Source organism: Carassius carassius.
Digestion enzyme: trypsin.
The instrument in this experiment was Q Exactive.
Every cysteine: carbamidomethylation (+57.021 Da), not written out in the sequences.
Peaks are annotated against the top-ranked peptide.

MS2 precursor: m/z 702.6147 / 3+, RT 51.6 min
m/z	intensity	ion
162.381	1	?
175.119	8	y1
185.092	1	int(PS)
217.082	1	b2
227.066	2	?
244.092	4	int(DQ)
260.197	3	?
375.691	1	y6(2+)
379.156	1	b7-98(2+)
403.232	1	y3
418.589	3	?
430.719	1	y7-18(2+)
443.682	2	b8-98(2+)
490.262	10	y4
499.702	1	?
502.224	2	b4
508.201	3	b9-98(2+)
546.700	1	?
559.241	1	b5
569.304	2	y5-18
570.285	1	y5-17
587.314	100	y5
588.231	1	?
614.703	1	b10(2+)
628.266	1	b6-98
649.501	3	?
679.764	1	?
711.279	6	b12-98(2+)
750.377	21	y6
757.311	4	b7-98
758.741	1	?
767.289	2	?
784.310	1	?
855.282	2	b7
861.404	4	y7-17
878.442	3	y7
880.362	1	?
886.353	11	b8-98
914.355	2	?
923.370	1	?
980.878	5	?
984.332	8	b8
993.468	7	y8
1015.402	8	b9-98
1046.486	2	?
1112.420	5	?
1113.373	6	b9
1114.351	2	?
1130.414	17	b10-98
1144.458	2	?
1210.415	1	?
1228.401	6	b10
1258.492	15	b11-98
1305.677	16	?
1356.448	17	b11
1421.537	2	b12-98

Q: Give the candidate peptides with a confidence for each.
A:
  DTERGS(+79.97)EEEDQYPSLDR (confidence 0.99)